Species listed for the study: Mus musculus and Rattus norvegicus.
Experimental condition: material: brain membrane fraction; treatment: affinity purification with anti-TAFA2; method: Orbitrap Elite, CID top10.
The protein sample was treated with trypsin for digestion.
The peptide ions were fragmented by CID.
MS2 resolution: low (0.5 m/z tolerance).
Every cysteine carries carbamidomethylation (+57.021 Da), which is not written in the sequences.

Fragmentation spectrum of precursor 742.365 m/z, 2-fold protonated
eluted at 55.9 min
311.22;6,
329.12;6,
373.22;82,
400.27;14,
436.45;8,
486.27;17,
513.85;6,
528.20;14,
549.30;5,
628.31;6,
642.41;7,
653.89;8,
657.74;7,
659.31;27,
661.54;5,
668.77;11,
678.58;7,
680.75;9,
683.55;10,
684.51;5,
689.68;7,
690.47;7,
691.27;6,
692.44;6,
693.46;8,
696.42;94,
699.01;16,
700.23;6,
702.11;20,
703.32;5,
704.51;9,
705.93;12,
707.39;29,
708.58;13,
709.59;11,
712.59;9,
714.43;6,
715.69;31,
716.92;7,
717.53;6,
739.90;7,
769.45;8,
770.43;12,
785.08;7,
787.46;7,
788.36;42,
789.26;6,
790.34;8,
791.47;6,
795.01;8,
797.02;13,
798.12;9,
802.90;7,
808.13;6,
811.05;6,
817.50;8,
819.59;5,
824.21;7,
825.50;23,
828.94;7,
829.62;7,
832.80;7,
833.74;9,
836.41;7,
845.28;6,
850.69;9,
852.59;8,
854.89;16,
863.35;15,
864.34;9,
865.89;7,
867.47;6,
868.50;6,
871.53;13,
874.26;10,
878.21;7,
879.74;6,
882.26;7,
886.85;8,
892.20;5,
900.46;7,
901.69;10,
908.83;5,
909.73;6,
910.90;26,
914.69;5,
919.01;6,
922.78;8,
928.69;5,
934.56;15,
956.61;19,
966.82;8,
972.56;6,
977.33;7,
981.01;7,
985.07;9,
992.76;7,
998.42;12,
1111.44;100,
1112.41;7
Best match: [+27.9949]-DQGAQMEPLLPTR
Match probability: 90%
Next best: n/a
PTMs: formylation on the N-terminus | Elemental formula: C62H102N18O22S | Calculated monoisotopic mass: 1482.7137 Da | Explained intensity: 38% | Bond coverage: 7 of 12 | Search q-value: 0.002 | Order not fixed by the main ion series: D1-G3, P8-L9, P11-R13
Peaks accounted for:
| m/z | ion |
|---|---|
| 373.22 | y3+ |
| 486.27 | y4+ |
| 696.42 | y6+ |
| 825.50 | y7+ |
| 956.61 | y8+ |
| 329.12 | b3+ |
| 400.27 | b4+ |
| 528.20 | b5+ |
| 659.31 | b6+ |
| 788.36 | b7+ |
| 998.42 | b9+ |
| 1111.44 | b10+ |
| 789.26 | b7+ 13C |
| 1112.41 | b10+ 13C |